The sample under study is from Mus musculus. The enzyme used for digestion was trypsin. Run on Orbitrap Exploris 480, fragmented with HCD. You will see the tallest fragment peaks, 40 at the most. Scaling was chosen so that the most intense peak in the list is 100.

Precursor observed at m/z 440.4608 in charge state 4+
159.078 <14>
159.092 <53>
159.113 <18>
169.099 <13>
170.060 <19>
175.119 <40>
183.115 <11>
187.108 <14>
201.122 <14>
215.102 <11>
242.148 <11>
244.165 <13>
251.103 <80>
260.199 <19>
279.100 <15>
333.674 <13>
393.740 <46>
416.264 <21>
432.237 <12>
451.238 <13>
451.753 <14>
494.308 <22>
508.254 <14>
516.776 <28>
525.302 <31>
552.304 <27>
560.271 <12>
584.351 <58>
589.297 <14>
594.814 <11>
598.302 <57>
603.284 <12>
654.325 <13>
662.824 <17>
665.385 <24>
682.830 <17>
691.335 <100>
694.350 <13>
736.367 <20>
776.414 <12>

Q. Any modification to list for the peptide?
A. No, nothing to report.

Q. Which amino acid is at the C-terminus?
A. It is arginine (R).

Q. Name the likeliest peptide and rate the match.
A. VDYGEYMDKNNVRR (prob. 99%)

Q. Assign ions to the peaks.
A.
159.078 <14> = ?
159.092 <53> = ?
159.113 <18> = ?
169.099 <13> = ?
170.060 <19> = ?
175.119 <40> = y(1)
183.115 <11> = ?
187.108 <14> = a(2)
201.122 <14> = ?
215.102 <11> = b(2)
242.148 <11> = ?
244.165 <13> = ?
251.103 <80> = ?
260.199 <19> = ?
279.100 <15> = ?
333.674 <13> = ?
393.740 <46> = y(6)(2+)
416.264 <21> = ?
432.237 <12> = ?
451.238 <13> = ?
451.753 <14> = ?
494.308 <22> = ?
508.254 <14> = y(8)-17(2+)
516.776 <28> = y(8)(2+)
525.302 <31> = ?
552.304 <27> = ?
560.271 <12> = ?
584.351 <58> = ?
589.297 <14> = y(9)-18(2+)
594.814 <11> = ?
598.302 <57> = y(9)(2+)
603.284 <12> = ?
654.325 <13> = ?
662.824 <17> = y(10)(2+)
665.385 <24> = ?
682.830 <17> = ?
691.335 <100> = y(11)(2+)
694.350 <13> = ?
736.367 <20> = ?
776.414 <12> = ?

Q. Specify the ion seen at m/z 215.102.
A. m/z 215.102 = b(2); the first 2 residues (VD), charge 1+.

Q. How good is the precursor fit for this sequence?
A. Theory gives m/z 440.4612; the error is then -0.8 ppm.

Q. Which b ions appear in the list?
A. b2.